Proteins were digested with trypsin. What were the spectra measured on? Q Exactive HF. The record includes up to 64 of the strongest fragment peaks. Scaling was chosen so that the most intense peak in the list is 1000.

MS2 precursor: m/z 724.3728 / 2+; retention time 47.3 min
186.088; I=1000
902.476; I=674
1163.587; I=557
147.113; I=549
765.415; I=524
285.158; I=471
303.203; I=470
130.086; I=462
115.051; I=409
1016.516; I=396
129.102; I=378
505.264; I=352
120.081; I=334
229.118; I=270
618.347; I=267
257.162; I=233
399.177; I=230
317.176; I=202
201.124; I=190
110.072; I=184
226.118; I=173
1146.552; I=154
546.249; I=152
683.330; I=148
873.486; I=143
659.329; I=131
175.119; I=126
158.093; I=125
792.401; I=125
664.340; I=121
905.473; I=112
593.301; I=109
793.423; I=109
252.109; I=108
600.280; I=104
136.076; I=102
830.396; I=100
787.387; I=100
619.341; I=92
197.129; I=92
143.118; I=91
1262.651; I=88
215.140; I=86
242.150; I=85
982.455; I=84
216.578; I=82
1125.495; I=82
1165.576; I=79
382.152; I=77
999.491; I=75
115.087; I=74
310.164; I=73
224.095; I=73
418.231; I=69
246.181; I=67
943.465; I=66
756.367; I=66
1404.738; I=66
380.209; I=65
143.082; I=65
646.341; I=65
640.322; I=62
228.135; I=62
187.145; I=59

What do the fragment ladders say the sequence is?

A precursor at m/z 724.3728 with charge 2+ means a neutral mass of 1446.731 Da.

Reading the y ions from the C-terminus, with water plus a proton (19.018) as the start:
y1 147.113: +128.095 = K
y2 246.181: +99.068 = V
y3 303.203: +57.022 = G
y4 418.231: +115.028 = D
y5 505.264: +87.033 = S
y6 618.347: +113.083 = L/I
y7 765.415: +147.068 = F
y8 902.476: +137.061 = H
y9 1016.516: +114.040 = N
y10 1163.587: +147.071 = F
y11 1262.651: +99.064 = V
Step from the final y ion to the whole peptide (MH+): 185.09 = a gap, perhaps A + N, or G + Q

b ions in order from the N-terminus, measured from a proton (1.007):
b 115.051: +114.044 = possibly N, or G + G
b 186.088: +71.037 = A
b 285.158: +99.070 = V
b 683.330: +398.172 = a stretch of undetermined residues
b 830.396: +147.066 = F

Putting the steps together: [114.044]AVFNHFLSDGVK. This is not a full sequence. Any L could be I.

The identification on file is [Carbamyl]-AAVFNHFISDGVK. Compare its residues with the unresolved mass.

[Carbamyl]-A weighs 114.043, for the gap of 114.044.
Peptide mass: 1446.726 Da (calculated).

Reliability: highly likely
Fragment assignments: 147.113 is y1 +K; 246.181 is y2 +V; 303.203 is y3 +G; 418.231 is y4 +D; 505.264 is y5 +S; 618.347 is y6 +I; 765.415 is y7 +F; 902.476 is y8 +H; 1016.516 is y9 +N; 1163.587 is y10 +F; 1262.651 is y11 +V; 115.051 is b1 +[Carbamyl]-A; 186.088 is b2 +A; 285.158 is b3 +V; 683.330 is b6 +FNH; 830.396 is b7 +F; 129.102 is y1-H2O; 130.086 is y1-NH3; 999.491 is y9-NH3; 1146.552 is y10-NH3; 158.093 is a2; 257.162 is a3; 201.124 is int(IS); 252.109 is int(NH); 399.177 is int(FNH); 546.249 is int(FNHF); 110.072 is imm(H); 120.081 is imm(F)